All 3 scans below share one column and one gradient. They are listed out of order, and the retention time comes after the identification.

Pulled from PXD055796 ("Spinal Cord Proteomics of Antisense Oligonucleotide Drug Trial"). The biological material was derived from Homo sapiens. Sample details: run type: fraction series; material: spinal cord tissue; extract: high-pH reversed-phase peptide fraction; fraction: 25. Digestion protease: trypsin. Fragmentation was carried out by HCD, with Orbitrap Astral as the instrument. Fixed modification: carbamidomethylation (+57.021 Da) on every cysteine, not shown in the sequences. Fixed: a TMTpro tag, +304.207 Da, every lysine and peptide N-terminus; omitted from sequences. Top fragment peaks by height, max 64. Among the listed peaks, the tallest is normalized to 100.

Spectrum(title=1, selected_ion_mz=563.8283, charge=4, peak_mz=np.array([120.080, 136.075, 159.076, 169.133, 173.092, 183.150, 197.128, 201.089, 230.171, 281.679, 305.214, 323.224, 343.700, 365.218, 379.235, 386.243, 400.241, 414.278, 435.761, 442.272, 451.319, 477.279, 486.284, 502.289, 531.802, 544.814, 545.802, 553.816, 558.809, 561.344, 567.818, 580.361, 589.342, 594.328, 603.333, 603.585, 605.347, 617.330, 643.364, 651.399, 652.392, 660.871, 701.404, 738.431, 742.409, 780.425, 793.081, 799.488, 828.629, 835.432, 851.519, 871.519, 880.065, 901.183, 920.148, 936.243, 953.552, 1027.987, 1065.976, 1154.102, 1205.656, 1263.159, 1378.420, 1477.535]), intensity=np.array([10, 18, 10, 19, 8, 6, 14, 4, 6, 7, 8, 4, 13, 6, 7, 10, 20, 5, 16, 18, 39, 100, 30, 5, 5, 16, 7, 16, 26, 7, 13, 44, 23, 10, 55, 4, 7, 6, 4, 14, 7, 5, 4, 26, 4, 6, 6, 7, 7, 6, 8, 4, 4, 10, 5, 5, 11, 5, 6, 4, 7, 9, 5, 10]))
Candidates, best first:
1. HFPLATYAPVISAEK: 0.99
Interpreted peaks:
120.08  imm(F)
136.08  imm(Y)
159.08  SA internal
169.13  PV-CO internal
173.09  AT internal
197.13  PV internal
201.09  AE internal
281.68  y2-H2O²⁺
305.21  intact tag
343.70  b3²⁺
400.24  b4²⁺
414.28  a1
435.76  b5²⁺
442.27  b1
451.32  y1
477.28  b6-H2O²⁺
486.28  b6²⁺
558.81  b7-H2O²⁺
561.34  a2
567.82  b7²⁺
580.36  y2
589.34  b2
594.33  b8-H2O²⁺
603.33  b8²⁺
617.33  PLATYA internal
651.40  y3
738.43  y4
851.52  y5
953.55  b6-H2O
1205.66  b8
Recorded at 9.9 min

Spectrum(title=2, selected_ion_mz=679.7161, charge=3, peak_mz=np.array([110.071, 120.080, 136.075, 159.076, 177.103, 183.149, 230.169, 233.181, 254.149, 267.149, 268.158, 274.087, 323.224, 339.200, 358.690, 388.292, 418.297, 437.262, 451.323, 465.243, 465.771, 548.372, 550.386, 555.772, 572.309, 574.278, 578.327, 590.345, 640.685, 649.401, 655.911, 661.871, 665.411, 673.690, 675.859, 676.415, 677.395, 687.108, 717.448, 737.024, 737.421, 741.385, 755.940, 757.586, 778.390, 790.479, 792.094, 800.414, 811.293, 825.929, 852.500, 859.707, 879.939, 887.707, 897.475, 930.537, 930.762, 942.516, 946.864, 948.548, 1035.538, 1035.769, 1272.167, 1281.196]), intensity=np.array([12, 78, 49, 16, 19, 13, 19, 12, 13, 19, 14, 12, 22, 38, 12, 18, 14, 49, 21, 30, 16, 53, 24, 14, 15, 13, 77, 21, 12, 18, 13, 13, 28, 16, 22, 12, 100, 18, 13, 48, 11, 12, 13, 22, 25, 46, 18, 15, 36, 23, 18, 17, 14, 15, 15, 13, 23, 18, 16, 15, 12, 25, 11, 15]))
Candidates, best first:
1. CLVLTGFGGYDKV: 0.99
Interpreted peaks:
120.08  imm(F)
136.08  imm(Y)
465.24  b1
550.39  y2
578.33  b2
649.40  a3
665.41  y3
677.40  b3
790.48  b4
930.54  b6-H2O
942.52  y6
948.55  b6
Recorded at 12.3 min

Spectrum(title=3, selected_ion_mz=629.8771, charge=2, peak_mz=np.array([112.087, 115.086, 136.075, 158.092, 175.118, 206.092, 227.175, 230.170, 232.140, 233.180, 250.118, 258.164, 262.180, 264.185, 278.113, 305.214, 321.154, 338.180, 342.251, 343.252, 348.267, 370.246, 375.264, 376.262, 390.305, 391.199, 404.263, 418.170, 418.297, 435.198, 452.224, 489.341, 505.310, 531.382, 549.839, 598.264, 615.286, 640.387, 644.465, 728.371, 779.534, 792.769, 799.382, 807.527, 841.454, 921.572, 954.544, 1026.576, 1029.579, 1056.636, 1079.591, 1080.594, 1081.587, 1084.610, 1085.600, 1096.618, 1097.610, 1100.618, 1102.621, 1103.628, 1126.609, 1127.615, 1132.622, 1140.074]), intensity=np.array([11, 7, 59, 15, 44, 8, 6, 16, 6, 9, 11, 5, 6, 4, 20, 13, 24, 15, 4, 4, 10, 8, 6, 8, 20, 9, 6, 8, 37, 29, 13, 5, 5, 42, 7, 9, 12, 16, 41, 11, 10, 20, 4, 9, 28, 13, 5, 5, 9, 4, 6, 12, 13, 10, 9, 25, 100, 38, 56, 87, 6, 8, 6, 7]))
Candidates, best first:
1. IILYNYR: 0.99
Interpreted peaks:
112.09  imm(R-NH3)
136.08  imm(Y)
158.09  y1-NH3
175.12  y1
305.21  intact tag
321.15  y2-NH3
338.18  y2
390.31  a1
391.20  LYN internal
418.30  b1
435.20  y3-NH3
452.22  y3
531.38  b2
598.26  y4-NH3
615.29  y4
644.47  b3
728.37  y5
779.53  a4
807.53  b4
841.45  y6
921.57  b5
Recorded at 7.4 min